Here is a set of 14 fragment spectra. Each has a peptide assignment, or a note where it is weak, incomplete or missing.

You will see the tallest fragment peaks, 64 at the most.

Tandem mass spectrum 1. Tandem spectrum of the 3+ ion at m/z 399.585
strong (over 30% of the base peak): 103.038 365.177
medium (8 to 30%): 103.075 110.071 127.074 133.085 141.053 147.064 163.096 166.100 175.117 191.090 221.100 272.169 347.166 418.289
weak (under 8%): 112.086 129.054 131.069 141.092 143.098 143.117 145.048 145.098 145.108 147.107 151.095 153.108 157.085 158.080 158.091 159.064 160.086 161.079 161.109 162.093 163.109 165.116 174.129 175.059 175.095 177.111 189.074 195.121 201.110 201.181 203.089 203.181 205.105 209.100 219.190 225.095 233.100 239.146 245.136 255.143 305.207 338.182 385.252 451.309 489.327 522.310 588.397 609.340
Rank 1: (+304.21)-IAVSHIPR (0.90)
Cleavages seen: 7 of 7
Protein match: Globin (glob1, Q9U1K3)
Fragment matches:
110.071: Imm-H
112.086: Imm-R-NH3
158.091: y1-NH3
175.117: y1
255.143: y2-NH3
272.169: y2
305.207: intact tag
385.252: y3
418.289: b1
489.327: b2
522.310: y4
588.397: b3
609.340: y5

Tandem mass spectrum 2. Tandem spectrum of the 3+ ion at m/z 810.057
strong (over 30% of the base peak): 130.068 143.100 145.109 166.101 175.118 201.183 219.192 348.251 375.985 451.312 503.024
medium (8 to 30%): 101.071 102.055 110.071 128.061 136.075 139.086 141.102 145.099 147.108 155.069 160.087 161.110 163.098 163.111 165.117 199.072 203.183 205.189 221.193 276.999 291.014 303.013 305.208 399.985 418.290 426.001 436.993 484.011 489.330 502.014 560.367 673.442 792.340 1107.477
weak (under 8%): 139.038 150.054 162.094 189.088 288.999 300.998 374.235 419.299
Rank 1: (+304.21)-LAALSETDSESDIC(+57.02)SQQNR (0.90)
Cleavages seen: 7 of 18
Fragment matches:
101.071: Imm-Q
102.055: Imm-E
175.118: y1
305.208: intact tag
418.290: b1
489.330: b2
560.367: b3
673.442: b4
792.340: y6
1107.477: y9

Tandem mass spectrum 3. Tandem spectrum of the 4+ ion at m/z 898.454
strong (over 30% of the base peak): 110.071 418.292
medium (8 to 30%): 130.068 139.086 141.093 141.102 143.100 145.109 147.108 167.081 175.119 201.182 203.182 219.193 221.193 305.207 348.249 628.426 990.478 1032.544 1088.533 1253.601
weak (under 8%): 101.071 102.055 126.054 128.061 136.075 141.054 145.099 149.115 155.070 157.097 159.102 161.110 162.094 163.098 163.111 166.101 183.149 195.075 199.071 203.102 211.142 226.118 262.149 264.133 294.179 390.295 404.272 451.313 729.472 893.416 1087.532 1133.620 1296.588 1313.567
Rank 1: (+304.21)-IPLTTSSELSTDK(+304.21)EEPS(+79.97)PPQTSESVSR (0.85) or something else (0.15)
Cleavages seen: 9 of 26
Protein match: LD28380p (anon-WO0140519.52, Q8SWW4)
Fragment matches:
101.071: Imm-Q
102.055: Imm-E
175.119: y1
262.149: y2
305.207: intact tag
390.295: a1
418.292: b1
628.426: b3
729.472: b4
893.416: y8
990.478: y9
1087.532: y10
1133.620: b8
1253.601: y12-H3PO4

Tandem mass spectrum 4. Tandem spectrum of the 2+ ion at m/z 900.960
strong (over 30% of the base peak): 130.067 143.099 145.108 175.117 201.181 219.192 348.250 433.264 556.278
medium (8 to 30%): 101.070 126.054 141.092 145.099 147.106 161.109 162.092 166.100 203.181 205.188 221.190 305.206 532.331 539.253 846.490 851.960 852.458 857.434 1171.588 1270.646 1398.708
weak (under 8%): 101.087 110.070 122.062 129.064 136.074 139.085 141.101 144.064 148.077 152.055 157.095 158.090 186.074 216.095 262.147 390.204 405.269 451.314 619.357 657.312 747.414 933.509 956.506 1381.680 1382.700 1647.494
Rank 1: (+304.21)-QVSQVSLTPS(+79.97)QSR (0.80) or (+304.21)-QVSQVSLT(+79.97)PSQSR (0.20)
Fragment matches (best match):
101.070: Imm-Q
158.090: y1-NH3
175.117: y1
262.147: y2
305.206: intact tag
390.204: y3
405.269: a1
433.264: b1
532.331: b2
556.278: y5-H3PO4
619.357: b3
657.312: y6-H3PO4
747.414: b4
846.490: b5
851.960: prec-H3PO4 2+
857.434: y8-H3PO4
933.509: b6
956.506: y9-H3PO4
1171.588: y11-H3PO4
1270.646: y12-H3PO4

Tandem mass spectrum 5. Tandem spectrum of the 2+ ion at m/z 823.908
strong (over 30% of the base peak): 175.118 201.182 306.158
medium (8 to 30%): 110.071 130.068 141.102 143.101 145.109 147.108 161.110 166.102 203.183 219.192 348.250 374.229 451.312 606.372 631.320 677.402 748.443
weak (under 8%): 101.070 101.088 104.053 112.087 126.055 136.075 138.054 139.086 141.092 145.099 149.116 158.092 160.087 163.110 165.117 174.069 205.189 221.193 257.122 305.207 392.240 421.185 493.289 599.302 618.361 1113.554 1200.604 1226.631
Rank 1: (+304.21)-STLAATS(+79.97)PLDMR (0.90) or (+304.21)-STLAAT(+79.97)SPLDMR (0.10)
Cleavages seen: 10 of 11
Protein match: GH12014p (Dmel\CG4198, Q9W4D4)
Fragment matches (best match):
104.053: Imm-M
112.087: Imm-R-NH3
158.092: y1-NH3
175.118: y1
306.158: y2
392.240: b1
421.185: y3
493.289: b2
606.372: b3
631.320: y5
677.402: b4
748.443: b5
1113.554: b8
1226.631: b9

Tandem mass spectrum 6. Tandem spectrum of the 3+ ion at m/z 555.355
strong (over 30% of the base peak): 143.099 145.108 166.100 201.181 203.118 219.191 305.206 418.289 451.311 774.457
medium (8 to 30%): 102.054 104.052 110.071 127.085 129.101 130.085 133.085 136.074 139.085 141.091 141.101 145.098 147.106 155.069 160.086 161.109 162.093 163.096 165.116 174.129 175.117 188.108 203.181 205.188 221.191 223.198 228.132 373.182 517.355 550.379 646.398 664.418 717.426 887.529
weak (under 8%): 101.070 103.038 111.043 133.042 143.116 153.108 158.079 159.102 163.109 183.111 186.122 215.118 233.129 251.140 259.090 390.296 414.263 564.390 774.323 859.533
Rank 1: (+304.21)-LVEAGILNVK(+304.21) (0.99)
Cleavages seen: 9 of 9
Protein match: L-gulonate 3-dehydrogenase (Had1, Q9VXI1)
Fragment matches:
102.054: Imm-E
305.206: intact tag
390.296: a1
418.289: b1
451.311: y1
517.355: b2
550.379: y2
646.398: b3
664.418: y3
717.426: b4
774.457: b5
887.529: b6

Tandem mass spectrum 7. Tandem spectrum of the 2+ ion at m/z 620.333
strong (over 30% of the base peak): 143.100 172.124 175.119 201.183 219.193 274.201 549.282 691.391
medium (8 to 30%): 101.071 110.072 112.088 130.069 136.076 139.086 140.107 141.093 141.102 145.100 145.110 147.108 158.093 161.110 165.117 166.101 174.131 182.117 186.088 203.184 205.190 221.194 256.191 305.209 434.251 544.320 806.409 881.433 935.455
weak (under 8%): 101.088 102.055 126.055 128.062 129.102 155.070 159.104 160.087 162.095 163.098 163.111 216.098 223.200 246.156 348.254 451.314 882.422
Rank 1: (+304.21)-EDFGQLAR (0.99)
Cleavages seen: 6 of 7
Fragment matches:
101.071: Imm-Q
102.055: Imm-E
112.088: Imm-R-NH3
158.093: y1-NH3
175.119: y1
246.156: y2
434.251: b1
544.320: y5
549.282: b2
691.391: y6
806.409: y7
881.433: b5

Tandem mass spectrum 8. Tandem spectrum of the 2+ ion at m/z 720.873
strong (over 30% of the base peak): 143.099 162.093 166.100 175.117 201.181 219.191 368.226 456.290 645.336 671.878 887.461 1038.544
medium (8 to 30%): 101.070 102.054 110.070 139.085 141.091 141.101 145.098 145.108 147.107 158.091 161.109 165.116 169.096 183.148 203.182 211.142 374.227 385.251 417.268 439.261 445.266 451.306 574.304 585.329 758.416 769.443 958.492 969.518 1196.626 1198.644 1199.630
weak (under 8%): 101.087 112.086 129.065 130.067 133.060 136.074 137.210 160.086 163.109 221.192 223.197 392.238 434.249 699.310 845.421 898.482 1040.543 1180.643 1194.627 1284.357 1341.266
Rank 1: (+304.21)-S(+79.97)AEALEAPLR (0.99)
Cleavages seen: 7 of 9
Protein match: ubiquitinyl hydrolase 1 (Duba, Q9VTK7)
Fragment matches:
102.054: Imm-E
112.086: Imm-R-NH3
158.091: y1-NH3
175.117: y1
368.226: y3-NH3
385.251: y3
439.261: y4-NH3
445.266: b2-H3PO4
456.290: y4
574.304: b3-H3PO4
585.329: y5
645.336: b4-H3PO4
671.878: prec-H3PO4 2+
758.416: b5-H3PO4
769.443: y7
887.461: b6-H3PO4
898.482: y8
958.492: b7-H3PO4
969.518: y9

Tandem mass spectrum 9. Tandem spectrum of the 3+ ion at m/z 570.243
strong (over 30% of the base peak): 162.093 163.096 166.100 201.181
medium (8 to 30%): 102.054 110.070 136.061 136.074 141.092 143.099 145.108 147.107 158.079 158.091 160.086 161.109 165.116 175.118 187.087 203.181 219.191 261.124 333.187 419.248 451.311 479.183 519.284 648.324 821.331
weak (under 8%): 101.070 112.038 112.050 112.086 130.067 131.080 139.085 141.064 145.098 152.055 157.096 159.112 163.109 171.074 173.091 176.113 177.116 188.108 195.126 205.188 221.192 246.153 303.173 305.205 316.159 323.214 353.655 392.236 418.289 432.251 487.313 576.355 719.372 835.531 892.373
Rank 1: (+42.01)-S(+79.97)TEHLNDAAESVSAR (0.55) or (+42.01)-ST(+79.97)EHLNDAAESVSAR (0.45)
Fragment matches (best match):
102.054: Imm-E
110.070: Imm-H
112.086: Imm-R-NH3
158.091: y1-NH3
175.118: y1
246.153: y2
316.159: y3-NH3
333.187: y3
353.655: b6-H3PO4 2+
432.251: y4
479.183: b4-H3PO4
519.284: y5
648.324: y6
719.372: y7
821.331: b7-H3PO4
892.373: b8-H3PO4

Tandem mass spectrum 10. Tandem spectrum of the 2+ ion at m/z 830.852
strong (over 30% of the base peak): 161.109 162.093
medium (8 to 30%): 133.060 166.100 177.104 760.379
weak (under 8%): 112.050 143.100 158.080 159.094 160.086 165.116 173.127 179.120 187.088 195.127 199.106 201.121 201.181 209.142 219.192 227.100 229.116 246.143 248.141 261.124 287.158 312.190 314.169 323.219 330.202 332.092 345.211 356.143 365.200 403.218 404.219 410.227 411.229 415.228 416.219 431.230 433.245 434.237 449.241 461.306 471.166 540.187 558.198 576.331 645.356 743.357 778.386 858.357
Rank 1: (+304.21)-RDS(+79.97)DPEEDSLN (0.65) or (+304.21)-RDSDPEEDS(+79.97)LN (0.25)
Protein match: AT04270p (Dmel\CG7794, Q9VED6)
Fragment matches (best match):
133.060: y1
229.116: y2-NH3
246.143: y2
461.306: b1
576.331: b2
645.356: b3-H3PO4
760.379: b4-H3PO4
858.357: b4

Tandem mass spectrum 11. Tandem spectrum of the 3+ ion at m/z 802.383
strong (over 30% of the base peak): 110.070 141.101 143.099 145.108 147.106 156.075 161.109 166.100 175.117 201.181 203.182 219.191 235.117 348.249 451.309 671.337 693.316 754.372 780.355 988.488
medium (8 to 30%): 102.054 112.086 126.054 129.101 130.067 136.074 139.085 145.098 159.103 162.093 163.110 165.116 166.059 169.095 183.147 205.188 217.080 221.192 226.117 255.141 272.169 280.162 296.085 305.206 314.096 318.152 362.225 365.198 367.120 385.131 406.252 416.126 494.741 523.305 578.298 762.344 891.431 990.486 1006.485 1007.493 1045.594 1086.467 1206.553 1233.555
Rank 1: (+304.21)-TGDDSPLSEIPHT(+79.97)PTSNPR (0.98)
Cleavages seen: 10 of 18
Fragment matches:
102.054: Imm-E
110.070: Imm-H
112.086: Imm-R-NH3
175.117: y1
255.141: y2-NH3
272.169: y2
305.206: intact tag
406.252: b1
416.126: internal PHT(+79.97)
494.741: y9-H3PO4 2+
578.298: b3
671.337: y6
693.316: b4
754.372: y7-H3PO4
762.344: b5-H2O
780.355: b5
891.431: y8-H3PO4
988.488: y9-H3PO4
990.486: b7
1086.467: y9
1206.553: b9

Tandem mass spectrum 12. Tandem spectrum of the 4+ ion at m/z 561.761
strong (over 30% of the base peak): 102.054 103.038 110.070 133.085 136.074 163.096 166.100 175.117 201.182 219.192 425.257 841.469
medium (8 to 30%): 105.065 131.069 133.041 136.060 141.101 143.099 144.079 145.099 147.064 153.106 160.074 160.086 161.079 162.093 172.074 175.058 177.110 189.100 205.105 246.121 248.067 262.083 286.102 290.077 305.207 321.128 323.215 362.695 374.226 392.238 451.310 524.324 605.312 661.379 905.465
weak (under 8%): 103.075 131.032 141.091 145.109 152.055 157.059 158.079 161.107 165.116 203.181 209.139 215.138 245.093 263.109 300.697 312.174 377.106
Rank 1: (+304.21)-SS(+79.97)GSFSC(+57.02)EIPM(+15.99)HVLHR (0.45) or (+304.21)-SSGS(+79.97)FSC(+57.02)EIPM(+15.99)HVLHR (0.35) or (+304.21)-SSGSFS(+79.97)C(+57.02)EIPM(+15.99)HVLHR (0.15)
Protein match: GH18016p (anon-WO0140519.253, Q9W170)
Fragment matches (best match):
102.054: Imm-E
110.070: Imm-H
133.041: Imm-C(cam)
175.117: y1
305.207: intact tag
312.174: y2
392.238: b1
425.257: y3
524.324: y4
605.312: b4-H3PO4
661.379: y5
841.469: y7-CH4SO
905.465: y7

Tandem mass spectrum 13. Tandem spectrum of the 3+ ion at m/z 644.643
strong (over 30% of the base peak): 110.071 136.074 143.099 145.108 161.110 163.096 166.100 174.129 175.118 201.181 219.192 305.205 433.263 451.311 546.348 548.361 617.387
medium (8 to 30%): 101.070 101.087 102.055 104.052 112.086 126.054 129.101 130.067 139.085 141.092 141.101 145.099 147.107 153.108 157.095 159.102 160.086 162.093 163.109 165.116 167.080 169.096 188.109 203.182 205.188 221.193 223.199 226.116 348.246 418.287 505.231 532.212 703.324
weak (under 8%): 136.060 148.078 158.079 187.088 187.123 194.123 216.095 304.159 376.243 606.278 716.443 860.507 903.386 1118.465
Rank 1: (+304.21)-QLAVSGAMS(+79.97)PTSNER (0.98)
Cleavages seen: 10 of 14
Fragment matches:
101.070: Imm-Q
102.055: Imm-E
104.052: Imm-M
112.086: Imm-R-NH3
175.118: y1
304.159: y2
433.263: b1
505.231: y4
546.348: b2
606.278: y5
617.387: b3
703.324: y6
716.443: b4
860.507: b6
903.386: y8-H3PO4
1118.465: y11-H3PO4

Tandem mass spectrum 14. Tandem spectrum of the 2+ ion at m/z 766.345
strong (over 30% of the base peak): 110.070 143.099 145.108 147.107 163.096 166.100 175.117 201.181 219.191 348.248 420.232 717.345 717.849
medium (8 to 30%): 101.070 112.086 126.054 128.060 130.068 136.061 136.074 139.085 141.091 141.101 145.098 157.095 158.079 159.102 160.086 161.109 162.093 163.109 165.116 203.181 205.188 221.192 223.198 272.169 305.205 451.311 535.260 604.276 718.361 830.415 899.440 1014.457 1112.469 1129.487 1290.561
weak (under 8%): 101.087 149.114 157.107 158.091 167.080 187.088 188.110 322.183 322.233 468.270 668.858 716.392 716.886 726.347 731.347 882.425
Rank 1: (+304.21)-DDS(+79.97)VGSHQFR (0.99)
Cleavages seen: 6 of 9
Protein match: Eukaryotic translation initiation factor 4H2, isoform A (eIF4H2, Q9VA45)
Fragment matches:
101.070: Imm-Q
110.070: Imm-H
112.086: Imm-R-NH3
157.107: y1-H2O
158.091: y1-NH3
175.117: y1
322.183: y2
420.232: b1
535.260: b2
604.276: b3-H3PO4
717.345: prec-H3PO4 2+
731.347: y6
830.415: y7
899.440: y8-H3PO4
1014.457: y9-H3PO4

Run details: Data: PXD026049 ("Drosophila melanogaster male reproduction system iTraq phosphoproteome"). Organism of origin: Drosophila melanogaster. The study asks how Wolbachia (wMel) infection changes the phosphoproteome of the male reproductive system of Drosophila melanogaster, in relation to spermatogenesis. Male reproductive systems from Wolbachia-infected flies and uninfected (Wolbachia-free) flies were compared in three biological replicates each using iTRAQ labelling and phosphopeptide enrichment. Recorded for this sample: material: male reproductive system (testis, accessory gland, ejaculatory duct, ejaculatory bulb); extract: TiO2 phosphopeptide enrichment; mixed conditions: Wolbachia wMel-infected and uninfected males, 3 replicates each. Protein digestion was performed with trypsin. MS2 spectra: HCD, acquired on Q Exactive HF.